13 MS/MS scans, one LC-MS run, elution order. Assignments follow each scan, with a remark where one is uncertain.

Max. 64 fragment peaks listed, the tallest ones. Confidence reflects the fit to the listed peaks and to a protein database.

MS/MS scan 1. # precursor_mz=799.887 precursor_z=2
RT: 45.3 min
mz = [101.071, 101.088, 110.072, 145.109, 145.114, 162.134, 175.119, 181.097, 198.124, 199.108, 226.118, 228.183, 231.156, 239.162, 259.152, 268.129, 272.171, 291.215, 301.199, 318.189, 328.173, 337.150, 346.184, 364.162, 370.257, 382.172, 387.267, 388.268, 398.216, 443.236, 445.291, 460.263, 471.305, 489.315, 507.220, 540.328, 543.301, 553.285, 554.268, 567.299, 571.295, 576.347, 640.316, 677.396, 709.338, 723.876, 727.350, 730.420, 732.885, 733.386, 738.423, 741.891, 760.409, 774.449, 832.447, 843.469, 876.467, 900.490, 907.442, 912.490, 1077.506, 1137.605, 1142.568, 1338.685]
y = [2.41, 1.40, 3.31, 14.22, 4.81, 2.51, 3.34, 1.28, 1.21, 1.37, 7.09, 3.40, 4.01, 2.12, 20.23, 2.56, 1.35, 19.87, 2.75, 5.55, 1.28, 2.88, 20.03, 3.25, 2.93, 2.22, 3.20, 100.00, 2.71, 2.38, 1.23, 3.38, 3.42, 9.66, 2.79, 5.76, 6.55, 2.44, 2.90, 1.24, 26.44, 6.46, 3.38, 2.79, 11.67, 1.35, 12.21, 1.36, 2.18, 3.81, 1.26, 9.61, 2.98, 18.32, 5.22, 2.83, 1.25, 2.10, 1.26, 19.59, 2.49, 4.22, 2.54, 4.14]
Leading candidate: [+144.1021]-NSPQSS[+79.9663]PTSTPK[+144.1021] 90%; else [+144.1021]-NSPQS[+79.9663]SPTSTPK[+144.1021] 10%
Modifications: an iTRAQ 4-plex tag on the N-terminus, phosphorylation on S6 and an iTRAQ 4-plex tag on K12
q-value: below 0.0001
Peak assignments (top candidate): 388.268: y2, 571.295: b4, 259.152: b1, 346.184: b2, 291.215: y1, 774.449: y6, 145.109: tag ion, 727.350: b6-H3PO4, 489.315: y3, 226.118: int PQ, 543.301: a4, 576.347: y4, 318.189: a2, 231.156: a1, 471.305: y3-H2O, 640.316: b5-H2O, 370.257: y2-H2O, 554.268: b4-NH3, 843.469: y7-H3PO4, 677.396: y5, 553.285: b4-H2O, 101.071: imm Q, 443.236: b3, 199.108: int PT, 328.173: b2-H2O, 181.097: int PT-H2O, 198.124: int PQ-CO

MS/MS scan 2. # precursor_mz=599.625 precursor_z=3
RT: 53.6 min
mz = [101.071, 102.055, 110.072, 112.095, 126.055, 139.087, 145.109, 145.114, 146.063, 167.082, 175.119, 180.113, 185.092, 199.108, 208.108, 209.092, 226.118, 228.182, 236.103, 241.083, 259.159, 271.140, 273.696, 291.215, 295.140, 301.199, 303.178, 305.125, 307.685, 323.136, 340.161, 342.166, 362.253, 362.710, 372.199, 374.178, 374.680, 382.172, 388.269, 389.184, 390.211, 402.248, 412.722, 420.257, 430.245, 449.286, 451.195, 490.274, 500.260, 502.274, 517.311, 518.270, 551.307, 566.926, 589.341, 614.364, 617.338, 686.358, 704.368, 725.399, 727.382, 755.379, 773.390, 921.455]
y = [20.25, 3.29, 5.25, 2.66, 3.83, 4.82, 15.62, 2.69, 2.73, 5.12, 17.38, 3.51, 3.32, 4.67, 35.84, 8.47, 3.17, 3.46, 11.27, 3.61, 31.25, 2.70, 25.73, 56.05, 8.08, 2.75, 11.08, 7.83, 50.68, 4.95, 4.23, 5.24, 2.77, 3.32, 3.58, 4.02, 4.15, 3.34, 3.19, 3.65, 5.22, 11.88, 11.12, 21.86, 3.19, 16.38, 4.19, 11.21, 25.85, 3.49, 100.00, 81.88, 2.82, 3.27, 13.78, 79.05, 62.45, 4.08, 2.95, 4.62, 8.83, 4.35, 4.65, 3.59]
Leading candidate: [+144.1021]-GTSQVSS[+79.9663]PSQPPEK[+144.1021] 95%
Modifications: an iTRAQ 4-plex tag on the N-terminus, phosphorylation on S7 and an iTRAQ 4-plex tag on K14
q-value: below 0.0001
Peak assignments: 517.311: y3, 518.270: b4, 614.364: y4, 617.338: b5, 291.215: y1, 307.685: y4++, 259.159: y3++, 500.260: b4-H2O, 420.257: y2, 101.071: imm Q, 145.109: tag ion, 589.341: a5, 402.248: y2-H2O, 490.274: a4, 303.178: b2, 390.211: b3, 167.082: int PS-H2O, 773.390: b7-H3PO4, 725.399: y5-NH3, 686.358: b6-H2O, 372.199: b3-H2O, 185.092: int PS, 362.710: y5-H2O++, 102.055: imm E, 226.118: int QP, 704.368: b6

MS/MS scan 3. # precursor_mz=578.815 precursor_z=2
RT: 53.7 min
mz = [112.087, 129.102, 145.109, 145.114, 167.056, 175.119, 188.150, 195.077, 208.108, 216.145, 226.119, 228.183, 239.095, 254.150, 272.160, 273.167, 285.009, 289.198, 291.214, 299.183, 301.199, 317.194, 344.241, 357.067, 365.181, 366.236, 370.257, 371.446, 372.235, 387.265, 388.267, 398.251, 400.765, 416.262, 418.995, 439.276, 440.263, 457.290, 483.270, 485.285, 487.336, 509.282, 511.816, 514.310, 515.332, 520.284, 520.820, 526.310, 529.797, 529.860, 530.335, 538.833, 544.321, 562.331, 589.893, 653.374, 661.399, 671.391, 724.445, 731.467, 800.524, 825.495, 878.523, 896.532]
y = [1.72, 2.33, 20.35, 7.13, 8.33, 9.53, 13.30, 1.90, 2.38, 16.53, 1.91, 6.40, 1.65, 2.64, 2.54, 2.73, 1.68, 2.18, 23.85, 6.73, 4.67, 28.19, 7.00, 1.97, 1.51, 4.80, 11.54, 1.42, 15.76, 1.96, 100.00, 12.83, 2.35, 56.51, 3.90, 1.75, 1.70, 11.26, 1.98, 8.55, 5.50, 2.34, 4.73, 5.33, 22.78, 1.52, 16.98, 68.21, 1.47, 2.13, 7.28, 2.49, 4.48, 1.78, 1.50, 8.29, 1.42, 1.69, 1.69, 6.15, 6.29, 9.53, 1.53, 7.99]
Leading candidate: [+144.1021]-ATVVSS[+79.9663]PK[+144.1021] 95%
Modifications: an iTRAQ 4-plex tag on the N-terminus, phosphorylation on S6 and an iTRAQ 4-plex tag on K8
Peak assignments: 388.267: y2, 416.262: b3, 317.194: b2, 291.214: y1, 515.332: b4, 145.109: tag ion, 216.145: b1, 188.150: a1, 398.251: b3-H2O, 370.257: y2-H2O, 457.290: y3-H3PO4, 299.183: b2-H2O, 487.336: a4, 544.321: y4-H3PO4, 289.198: a2

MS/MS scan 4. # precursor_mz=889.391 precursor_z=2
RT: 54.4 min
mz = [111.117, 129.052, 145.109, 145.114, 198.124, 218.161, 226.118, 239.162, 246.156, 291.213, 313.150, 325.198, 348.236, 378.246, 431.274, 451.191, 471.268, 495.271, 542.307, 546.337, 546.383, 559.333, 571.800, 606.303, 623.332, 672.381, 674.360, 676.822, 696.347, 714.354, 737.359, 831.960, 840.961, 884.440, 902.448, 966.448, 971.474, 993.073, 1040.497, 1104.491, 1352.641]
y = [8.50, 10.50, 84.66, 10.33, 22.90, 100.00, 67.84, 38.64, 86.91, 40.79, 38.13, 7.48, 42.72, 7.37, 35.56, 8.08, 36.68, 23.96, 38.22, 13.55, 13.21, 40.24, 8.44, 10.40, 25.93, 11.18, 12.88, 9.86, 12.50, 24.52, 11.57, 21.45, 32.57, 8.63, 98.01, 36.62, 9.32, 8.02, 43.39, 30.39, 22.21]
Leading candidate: [+144.1021]-TPQSSS[+79.9663]PMDQM[+15.9949]GK[+144.1021] 40%; else [+144.1021]-TPQS[+79.9663]SSPMDQM[+15.9949]GK[+144.1021] 30%; else [+144.1021]-TPQSS[+79.9663]SPMDQM[+15.9949]GK[+144.1021] 25%
Peak assignments (top candidate): 218.161: a1, 902.448: y7-CH4SO, 246.156: b1, 145.109: tag ion, 348.236: y2, 291.213: y1, 559.333: y4-CH4SO, 313.150: int PQS, 471.268: b3, 966.448: y7, 431.274: y3-CH4SO, 623.332: y4, 714.354: b6-H3PO4, 495.271: y3, 674.360: y5-CH4SO, 606.303: y4-NH3, 325.198: b2-H2O

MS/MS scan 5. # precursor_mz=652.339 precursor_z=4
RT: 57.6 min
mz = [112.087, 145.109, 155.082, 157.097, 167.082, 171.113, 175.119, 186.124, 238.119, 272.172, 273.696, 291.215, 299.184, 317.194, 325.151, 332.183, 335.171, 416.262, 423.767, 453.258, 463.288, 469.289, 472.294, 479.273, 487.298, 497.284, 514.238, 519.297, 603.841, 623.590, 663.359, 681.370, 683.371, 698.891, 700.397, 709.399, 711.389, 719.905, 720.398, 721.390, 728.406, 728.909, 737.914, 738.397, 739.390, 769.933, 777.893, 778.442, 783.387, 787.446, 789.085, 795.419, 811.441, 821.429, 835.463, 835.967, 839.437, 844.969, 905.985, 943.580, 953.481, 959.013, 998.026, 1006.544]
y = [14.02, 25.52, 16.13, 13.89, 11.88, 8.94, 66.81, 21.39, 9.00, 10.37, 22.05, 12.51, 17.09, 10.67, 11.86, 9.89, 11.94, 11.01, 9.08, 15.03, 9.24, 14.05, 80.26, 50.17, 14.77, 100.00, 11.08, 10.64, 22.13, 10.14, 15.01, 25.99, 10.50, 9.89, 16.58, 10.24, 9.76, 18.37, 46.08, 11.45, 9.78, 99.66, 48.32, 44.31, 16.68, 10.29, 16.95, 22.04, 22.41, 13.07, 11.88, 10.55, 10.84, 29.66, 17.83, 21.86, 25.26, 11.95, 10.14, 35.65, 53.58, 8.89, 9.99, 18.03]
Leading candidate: [+144.1021]-PGPTPSGTNVGSSGRS[+79.9663]PSK[+144.1021]AVAAR 95%
Modifications: an iTRAQ 4-plex tag on the N-terminus, phosphorylation on S16 and an iTRAQ 4-plex tag on K19
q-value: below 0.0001
Peak assignments: 497.284: b4, 728.909: y14-H3PO4++, 472.294: y8++, 175.119: y1, 953.481: b9, 479.273: b4-H2O, 738.397: b7, 943.580: y8, 821.429: b8-H2O, 681.370: b6, 145.109: tag ion, 839.437: b8, 783.387: b16-H3PO4++, 778.442: y15-H3PO4++, 835.967: y16-H3PO4++ iso1, 1006.544: y20-H3PO4++, 835.463: y16-H3PO4++, 299.184: b2, 777.893: y14++, 700.397: y13-H3PO4++, 155.082: int GP, 663.359: b6-H2O, 487.298: y5, 469.289: a4, 112.087: imm R-NH3, 157.097: int VG, 416.262: y4, 811.441: a8, 317.194: y3, 463.288: y8-H2O++, 423.767: y7++, 171.113: int AV

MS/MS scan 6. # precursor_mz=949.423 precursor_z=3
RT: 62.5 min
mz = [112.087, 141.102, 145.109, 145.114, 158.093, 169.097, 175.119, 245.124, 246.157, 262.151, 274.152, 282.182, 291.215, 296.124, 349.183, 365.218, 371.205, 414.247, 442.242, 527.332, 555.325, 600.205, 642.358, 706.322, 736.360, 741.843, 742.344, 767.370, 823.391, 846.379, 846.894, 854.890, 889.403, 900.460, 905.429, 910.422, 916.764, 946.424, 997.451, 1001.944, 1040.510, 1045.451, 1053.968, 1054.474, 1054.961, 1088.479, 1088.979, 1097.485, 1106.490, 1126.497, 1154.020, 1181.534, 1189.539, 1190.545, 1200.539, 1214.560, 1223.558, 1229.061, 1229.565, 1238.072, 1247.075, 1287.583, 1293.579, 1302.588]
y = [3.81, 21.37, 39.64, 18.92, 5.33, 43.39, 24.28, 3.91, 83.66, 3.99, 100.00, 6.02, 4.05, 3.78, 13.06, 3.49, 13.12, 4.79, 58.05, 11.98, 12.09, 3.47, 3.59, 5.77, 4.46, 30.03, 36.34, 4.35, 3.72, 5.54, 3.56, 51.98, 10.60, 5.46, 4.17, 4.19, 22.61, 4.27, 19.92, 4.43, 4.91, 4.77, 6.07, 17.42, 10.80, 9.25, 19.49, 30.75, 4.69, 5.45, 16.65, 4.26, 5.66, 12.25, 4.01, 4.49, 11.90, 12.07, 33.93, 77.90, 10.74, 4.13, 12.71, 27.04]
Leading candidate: [+144.1021]-EPAISSQNS[+79.9663]PEAREESSSSSNVSSR 95%
Modifications: an iTRAQ 4-plex tag on the N-terminus and phosphorylation on S9
Peak assignments: 274.152: b1, 246.157: a1, 1238.072: y24-H3PO4++, 442.242: b3, 854.890: y16++, 169.097: int PA, 145.109: tag ion, 742.344: y14++ iso1, 1097.485: y21-H3PO4++, 741.843: y14++, 175.119: y1, 916.764: p-H3PO4+++, 141.102: int PA-CO, 997.451: y10, 1154.020: y22-H3PO4++, 371.205: b2, 349.183: y3, 555.325: b4, 527.332: a4, 889.403: y17-H3PO4++, 1053.968: y20-H3PO4++, 282.182: int PAI, 706.322: y13++, 1189.539: y23-H3PO4++, 846.379: y16-NH3++, 1126.497: y11, 158.093: y1-NH3, 1040.510: b9-H3PO4, 414.247: a3, 736.360: y7, 946.424: y18-H3PO4++, 910.422: y9, 1287.583: b24-H3PO4++, 262.151: y2, 245.124: y2-NH3, 112.087: imm R-NH3, 823.391: y8, 642.358: b5

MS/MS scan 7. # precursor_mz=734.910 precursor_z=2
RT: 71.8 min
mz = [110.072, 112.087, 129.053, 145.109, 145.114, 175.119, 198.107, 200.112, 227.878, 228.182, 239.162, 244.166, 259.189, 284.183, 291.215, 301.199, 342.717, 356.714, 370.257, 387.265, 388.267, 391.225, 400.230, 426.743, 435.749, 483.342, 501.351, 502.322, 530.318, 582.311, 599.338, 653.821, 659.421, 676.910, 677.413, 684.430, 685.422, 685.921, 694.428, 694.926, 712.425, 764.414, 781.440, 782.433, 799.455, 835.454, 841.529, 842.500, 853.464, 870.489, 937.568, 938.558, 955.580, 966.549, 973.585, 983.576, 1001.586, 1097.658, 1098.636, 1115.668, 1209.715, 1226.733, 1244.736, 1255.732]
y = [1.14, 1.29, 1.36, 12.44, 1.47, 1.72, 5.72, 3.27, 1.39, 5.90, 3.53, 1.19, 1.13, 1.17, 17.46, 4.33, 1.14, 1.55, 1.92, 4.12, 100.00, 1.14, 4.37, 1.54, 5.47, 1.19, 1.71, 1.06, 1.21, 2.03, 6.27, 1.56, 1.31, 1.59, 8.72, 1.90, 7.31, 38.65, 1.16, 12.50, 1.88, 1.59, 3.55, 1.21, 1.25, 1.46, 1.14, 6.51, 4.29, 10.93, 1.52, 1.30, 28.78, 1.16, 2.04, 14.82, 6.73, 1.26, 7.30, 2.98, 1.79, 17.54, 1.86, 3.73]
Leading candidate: [+144.1021]-RTQS[+79.9663]LSALPK[+144.1021] 98%
Modifications: an iTRAQ 4-plex tag on the N-terminus, phosphorylation on S4 and an iTRAQ 4-plex tag on K10
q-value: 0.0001
Peak assignments: 388.267: y2, 685.921: p-H3PO4++, 291.215: y1, 983.576: b8-H3PO4, 145.109: tag ion, 870.489: b7-H3PO4, 599.338: b4-H3PO4, 435.749: b7-H3PO4++, 400.230: b6-H3PO4++, 370.257: y2-H2O, 712.425: b5-H3PO4, 501.351: y3, 356.714: b5-H3PO4++, 659.421: y5, 112.087: imm R-NH3, 799.455: b6-H3PO4, 530.318: b3, 483.342: y3-H2O, 841.529: y7-H3PO4, 502.322: a3

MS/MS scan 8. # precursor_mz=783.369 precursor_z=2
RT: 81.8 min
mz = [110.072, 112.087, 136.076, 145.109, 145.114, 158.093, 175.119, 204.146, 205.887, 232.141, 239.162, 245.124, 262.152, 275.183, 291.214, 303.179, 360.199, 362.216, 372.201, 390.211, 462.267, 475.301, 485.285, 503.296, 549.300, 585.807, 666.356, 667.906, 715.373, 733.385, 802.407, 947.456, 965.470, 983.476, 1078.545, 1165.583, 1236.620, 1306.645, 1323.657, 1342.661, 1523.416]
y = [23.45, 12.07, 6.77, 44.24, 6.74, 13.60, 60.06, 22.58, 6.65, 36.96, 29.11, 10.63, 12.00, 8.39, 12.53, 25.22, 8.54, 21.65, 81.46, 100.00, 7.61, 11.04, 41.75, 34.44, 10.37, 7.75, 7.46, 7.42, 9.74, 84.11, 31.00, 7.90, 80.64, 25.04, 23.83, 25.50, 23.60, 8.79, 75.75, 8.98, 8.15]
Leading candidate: [+144.1021]-SASLYS[+79.9663]PSSTVSR 98%
Modifications: an iTRAQ 4-plex tag on the N-terminus and phosphorylation on S6
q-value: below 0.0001
Peak assignments: 390.211: b3, 733.385: y7, 372.201: b3-H2O, 965.470: y9-H3PO4, 175.119: y1, 145.109: tag ion, 485.285: b4-H2O, 232.141: b1, 503.296: b4, 802.407: y8-H3PO4, 1165.583: y11-H3PO4, 303.179: b2, 1078.545: y10-H3PO4, 1236.620: y12-H3PO4, 204.146: a1, 362.216: a3, 158.093: y1-NH3, 112.087: imm R-NH3, 262.152: y2, 475.301: a4, 245.124: y2-NH3, 549.300: y5, 715.373: y7-H2O, 275.183: a2, 462.267: y4, 666.356: b5, 136.076: imm Y

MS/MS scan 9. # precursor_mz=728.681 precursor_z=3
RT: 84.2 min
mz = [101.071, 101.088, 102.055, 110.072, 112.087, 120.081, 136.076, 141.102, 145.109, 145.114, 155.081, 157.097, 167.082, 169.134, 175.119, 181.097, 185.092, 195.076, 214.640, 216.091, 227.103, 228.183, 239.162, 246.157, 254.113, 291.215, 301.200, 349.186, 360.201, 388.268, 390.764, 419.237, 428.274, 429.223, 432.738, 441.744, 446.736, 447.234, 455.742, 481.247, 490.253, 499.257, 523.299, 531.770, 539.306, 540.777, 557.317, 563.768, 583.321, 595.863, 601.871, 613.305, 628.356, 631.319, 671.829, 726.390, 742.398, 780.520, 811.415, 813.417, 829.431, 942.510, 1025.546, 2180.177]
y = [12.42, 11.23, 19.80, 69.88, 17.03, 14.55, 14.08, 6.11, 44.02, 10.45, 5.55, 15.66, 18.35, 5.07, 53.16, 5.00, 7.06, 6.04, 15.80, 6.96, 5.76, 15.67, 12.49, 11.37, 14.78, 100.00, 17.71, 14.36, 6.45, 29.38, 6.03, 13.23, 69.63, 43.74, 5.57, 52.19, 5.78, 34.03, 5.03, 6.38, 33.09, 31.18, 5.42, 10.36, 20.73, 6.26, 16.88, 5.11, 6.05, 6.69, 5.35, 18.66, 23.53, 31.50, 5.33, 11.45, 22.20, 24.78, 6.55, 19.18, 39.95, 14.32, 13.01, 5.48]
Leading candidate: [+144.1021]-TNSPSIS[+79.9663]PSM[+15.9949]LSNAEHK[+144.1021] 95%
Modifications: an iTRAQ 4-plex tag on the N-terminus, phosphorylation on S7, oxidation on M10 and an iTRAQ 4-plex tag on K17
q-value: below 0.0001
Peak assignments: 291.215: y1, 110.072: imm H, 428.274: y2, 145.109: tag ion, 429.223: b3-H2O, 829.431: y6, 447.234: b3, 631.319: b5, 628.356: y4, 742.398: y5, 539.306: y3-H2O, 102.055: imm E, 813.417: b7-H3PO4, 613.305: b5-H2O, 167.082: int SP-H2O, 557.317: y3, 214.640: y2++, 157.097: int SP-CO, 942.510: y7, 419.237: a3, 1025.546: y8-CH4SO, 726.390: b6-H2O, 246.157: b1, 185.092: int SP, 811.415: y6-H2O, 360.201: b2, 671.829: y11-H3PO4++

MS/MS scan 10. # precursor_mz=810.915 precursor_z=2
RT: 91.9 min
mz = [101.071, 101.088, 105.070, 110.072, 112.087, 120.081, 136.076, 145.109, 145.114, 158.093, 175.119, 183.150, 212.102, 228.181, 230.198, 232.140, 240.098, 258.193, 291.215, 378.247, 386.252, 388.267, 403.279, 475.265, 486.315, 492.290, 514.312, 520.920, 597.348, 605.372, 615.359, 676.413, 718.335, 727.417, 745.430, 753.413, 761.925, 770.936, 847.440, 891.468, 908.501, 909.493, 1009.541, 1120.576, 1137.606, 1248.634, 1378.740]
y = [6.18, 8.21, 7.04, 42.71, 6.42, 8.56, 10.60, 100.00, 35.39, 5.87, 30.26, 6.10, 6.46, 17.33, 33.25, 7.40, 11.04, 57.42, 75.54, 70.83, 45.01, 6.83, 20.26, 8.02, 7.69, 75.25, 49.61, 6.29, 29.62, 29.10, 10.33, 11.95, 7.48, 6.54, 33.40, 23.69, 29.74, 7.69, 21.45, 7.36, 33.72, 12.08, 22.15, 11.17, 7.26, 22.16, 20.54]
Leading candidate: [+144.1021]-LQQTYS[+79.9663]ALNSK[+144.1021] 99%
Modifications: an iTRAQ 4-plex tag on the N-terminus, phosphorylation on S6 and an iTRAQ 4-plex tag on K11
Peak assignments: 145.109: tag ion, 291.215: y1, 492.290: y3, 378.247: y2, 258.193: b1, 514.312: b3, 386.252: b2, 908.501: y7-H3PO4, 745.430: y6-H3PO4, 230.198: a1, 761.925: p-H3PO4++, 597.348: b4-H2O, 605.372: y4, 1009.541: y8-H3PO4, 847.440: b6-H3PO4, 676.413: y5, 136.076: imm Y, 615.359: b4, 475.265: y3-NH3, 486.315: a3, 1137.606: y9-H3PO4, 101.071: imm Q

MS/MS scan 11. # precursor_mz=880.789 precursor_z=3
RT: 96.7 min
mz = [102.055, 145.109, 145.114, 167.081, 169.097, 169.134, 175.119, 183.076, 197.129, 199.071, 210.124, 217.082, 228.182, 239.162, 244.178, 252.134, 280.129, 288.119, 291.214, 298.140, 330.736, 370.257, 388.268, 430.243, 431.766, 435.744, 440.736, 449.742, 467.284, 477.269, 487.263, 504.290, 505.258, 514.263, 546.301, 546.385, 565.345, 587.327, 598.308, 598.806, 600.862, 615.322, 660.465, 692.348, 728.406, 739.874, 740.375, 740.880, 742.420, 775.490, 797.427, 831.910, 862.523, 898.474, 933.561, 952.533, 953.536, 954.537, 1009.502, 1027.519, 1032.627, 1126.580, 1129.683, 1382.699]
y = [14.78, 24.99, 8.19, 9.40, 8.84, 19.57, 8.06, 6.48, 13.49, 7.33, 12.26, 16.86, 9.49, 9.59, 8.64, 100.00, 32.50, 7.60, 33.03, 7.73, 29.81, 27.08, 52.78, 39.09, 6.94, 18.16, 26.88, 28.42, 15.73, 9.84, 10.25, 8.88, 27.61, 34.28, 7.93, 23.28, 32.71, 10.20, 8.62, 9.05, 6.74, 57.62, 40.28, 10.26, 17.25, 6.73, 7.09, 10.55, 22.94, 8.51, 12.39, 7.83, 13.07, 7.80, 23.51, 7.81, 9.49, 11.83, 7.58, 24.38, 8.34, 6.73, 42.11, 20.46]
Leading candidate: [+144.1021]-VADGQIS[+79.9663]TEVSEAPVASDK[+144.1021]PK[+144.1021] 70%; else [+144.1021]-VADGQIST[+79.9663]EVSEAPVASDK[+144.1021]PK[+144.1021] 30%
Peak assignments (top candidate): 615.322: b5, 388.268: y2, 1129.683: y8, 660.465: y3, 430.243: b3, 291.214: y1, 565.345: y8++, 280.129: int EAP-H2O, 330.736: y3++, 370.257: y2-H2O, 145.109: tag ion, 1027.519: b9-H3PO4, 933.561: y6, 742.420: int PVASDK[+144.1021], 169.134: int PV-CO, 728.406: b6, 217.082: int SE, 467.284: y6++, 102.055: imm E, 197.129: int PV, 862.523: y5, 797.427: b7-H3PO4, 487.263: b4, 587.327: a5, 169.097: int AP, 244.178: b1, 775.490: y4, 1032.627: y7, 546.301: int ASDK[+144.1021], 898.474: b8-H3PO4, 298.140: int EAP, 288.119: int SEA, 199.071: int SE-H2O, 431.766: y5++, 600.862: y9++, 1126.580: b10-H3PO4

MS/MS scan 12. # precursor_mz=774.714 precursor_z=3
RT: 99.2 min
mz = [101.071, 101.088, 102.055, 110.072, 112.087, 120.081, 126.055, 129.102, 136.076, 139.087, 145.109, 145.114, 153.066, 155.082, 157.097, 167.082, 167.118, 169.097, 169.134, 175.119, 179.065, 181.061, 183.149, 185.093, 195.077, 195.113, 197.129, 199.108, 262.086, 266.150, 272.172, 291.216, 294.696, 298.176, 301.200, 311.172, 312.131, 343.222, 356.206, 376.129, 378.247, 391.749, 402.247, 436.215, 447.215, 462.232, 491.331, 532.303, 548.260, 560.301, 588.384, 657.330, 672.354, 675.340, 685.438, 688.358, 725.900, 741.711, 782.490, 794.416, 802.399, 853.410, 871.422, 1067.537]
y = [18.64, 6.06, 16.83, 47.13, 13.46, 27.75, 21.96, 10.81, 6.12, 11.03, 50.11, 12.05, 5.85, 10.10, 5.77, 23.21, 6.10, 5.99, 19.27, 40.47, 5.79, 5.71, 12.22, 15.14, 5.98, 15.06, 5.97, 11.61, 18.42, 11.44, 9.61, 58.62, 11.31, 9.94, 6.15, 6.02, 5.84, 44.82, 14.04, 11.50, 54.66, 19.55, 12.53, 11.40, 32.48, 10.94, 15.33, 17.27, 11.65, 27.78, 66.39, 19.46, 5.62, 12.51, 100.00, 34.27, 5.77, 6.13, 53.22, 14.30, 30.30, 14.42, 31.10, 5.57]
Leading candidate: [+144.1021]-MGNLQNS[+79.9663]PVNM[+15.9949]NPPPLSK[+144.1021] 99%
Modifications: an iTRAQ 4-plex tag on the N-terminus, phosphorylation on S7, oxidation on M11 and an iTRAQ 4-plex tag on K18
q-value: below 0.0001
Peak assignments: 685.438: y5, 588.384: y4, 291.216: y1, 378.247: y2, 782.490: y6, 145.109: tag ion, 343.222: y5++, 688.358: b5, 447.215: b3, 871.422: b7-H3PO4, 802.399: b6, 560.301: b4, 391.749: y6++, 169.134: int PV-CO, 101.071: imm Q, 262.086: int NM[+15.9949], 532.303: a4, 491.331: y3, 195.113: int PP, 376.129: int NM[+15.9949]N, 294.696: y4++, 298.176: int PLS, 167.118: int PP-CO, 311.172: int PVN, 197.129: int PV, 1067.537: b9-H3PO4

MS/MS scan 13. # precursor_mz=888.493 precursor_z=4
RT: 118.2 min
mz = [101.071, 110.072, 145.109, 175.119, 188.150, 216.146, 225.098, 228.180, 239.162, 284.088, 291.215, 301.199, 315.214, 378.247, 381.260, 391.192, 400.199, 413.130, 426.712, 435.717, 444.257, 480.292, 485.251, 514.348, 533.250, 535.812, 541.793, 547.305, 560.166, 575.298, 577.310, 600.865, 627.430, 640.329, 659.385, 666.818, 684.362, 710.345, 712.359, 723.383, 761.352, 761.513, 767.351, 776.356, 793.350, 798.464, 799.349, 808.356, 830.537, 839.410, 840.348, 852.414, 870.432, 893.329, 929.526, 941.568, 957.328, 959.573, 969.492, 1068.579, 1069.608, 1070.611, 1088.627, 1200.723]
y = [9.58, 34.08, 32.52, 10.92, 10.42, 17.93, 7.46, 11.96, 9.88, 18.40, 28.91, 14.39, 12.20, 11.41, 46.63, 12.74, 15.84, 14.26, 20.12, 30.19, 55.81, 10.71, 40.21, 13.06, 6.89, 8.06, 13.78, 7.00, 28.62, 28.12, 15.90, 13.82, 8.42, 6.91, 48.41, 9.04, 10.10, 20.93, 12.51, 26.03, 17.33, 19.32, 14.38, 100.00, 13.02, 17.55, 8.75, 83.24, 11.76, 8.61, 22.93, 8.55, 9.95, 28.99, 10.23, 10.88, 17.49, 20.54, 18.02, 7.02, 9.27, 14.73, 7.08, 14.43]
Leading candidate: [+144.1021]-AVEMHSAVIAAVK[+144.1021]PLSSSSVLQES[+79.9663]PTK[+144.1021]K[+144.1021] 99%
Modifications: an iTRAQ 4-plex tag on the N-terminus, an iTRAQ 4-plex tag on K13, phosphorylation on S24, an iTRAQ 4-plex tag on K27 and an iTRAQ 4-plex tag on K28
Peak assignments: 444.257: b3, 381.260: y4++, 485.251: b8++, 110.072: imm H, 145.109: tag ion, 435.717: b7++, 291.215: y1, 575.298: b4, 959.573: y6-H3PO4, 426.712: b7-H2O++, 761.513: y4, 969.492: b8, 216.146: b1, 798.464: b13++, 577.310: b10++, 400.199: b6++, 1200.723: y8-H3PO4, 600.865: y8-H3PO4++, 541.793: b9++, 514.348: int AAVK[+144.1021], 391.192: b6-H2O++, 712.359: b5, 315.214: b2, 830.537: y5-H3PO4, 480.292: y6-H3PO4++, 188.150: a1, 929.526: y15-H3PO4++, 684.362: a5, 870.432: b7, 101.071: imm Q, 852.414: b7-H2O, 225.098: int HS, 547.305: a4

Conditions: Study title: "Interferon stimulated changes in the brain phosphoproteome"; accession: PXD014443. Organism: Mus musculus. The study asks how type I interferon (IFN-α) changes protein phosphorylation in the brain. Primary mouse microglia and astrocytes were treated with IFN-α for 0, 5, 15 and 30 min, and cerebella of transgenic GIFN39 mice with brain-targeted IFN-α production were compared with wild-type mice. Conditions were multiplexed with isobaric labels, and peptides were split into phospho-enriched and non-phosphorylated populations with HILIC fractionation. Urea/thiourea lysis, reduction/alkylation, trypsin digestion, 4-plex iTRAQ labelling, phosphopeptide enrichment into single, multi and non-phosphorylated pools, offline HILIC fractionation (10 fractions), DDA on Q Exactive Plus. The sample: material: primary astrocytes; extract: singly phosphorylated peptides; fraction: 2. The peptides come from proteins digested with trypsin.